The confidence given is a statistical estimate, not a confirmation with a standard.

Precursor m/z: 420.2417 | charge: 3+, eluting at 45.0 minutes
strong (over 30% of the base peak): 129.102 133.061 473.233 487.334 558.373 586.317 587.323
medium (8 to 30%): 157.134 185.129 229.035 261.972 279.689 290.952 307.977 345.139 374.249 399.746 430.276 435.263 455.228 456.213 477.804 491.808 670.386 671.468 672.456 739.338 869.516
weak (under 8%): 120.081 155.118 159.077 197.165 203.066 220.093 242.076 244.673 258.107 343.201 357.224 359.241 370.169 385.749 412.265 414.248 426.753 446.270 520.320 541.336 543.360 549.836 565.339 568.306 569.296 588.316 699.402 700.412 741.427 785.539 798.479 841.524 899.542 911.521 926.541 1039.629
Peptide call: KASLRELALGSN
Chance of being right: 0.99
Modified residues: none | Formula: C53H95N17O18 | Calculated monoisotopic mass: 1257.7041 Da | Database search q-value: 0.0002 | Source protein: Ribonuclease inhibitor (RNH1, P13489) | Species: Homo sapiens | Order not fixed by the main ion series: K1-E6
Fragment assignments:
133.061	y1
203.066	y2-NH3
220.093	y2
343.201	b6^2
399.746	b7^2
426.753	b8-NH3^2
435.263	b8^2
491.808	b9^2
520.320	b10^2
798.479	b7
841.524	a8
869.516	b8
1039.629	b10
Likely co-fragmented peptide: KSAADIIALARK, charge 3, m/z 419.59; its peaks: y3 374.249, b5 473.233, y4 487.334, y5 558.373, b6 586.317, b7 699.402

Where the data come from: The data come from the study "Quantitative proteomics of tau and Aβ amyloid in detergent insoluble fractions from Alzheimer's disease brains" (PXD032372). Sample: Homo sapiens. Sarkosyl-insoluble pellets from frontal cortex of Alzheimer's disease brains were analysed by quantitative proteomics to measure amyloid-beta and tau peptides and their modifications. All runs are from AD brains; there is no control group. Experimental condition: material: frontal cortex; clinical group: Alzheimer's disease. Digestion: Lys-N. Acquisition: HCD on Orbitrap Eclipse.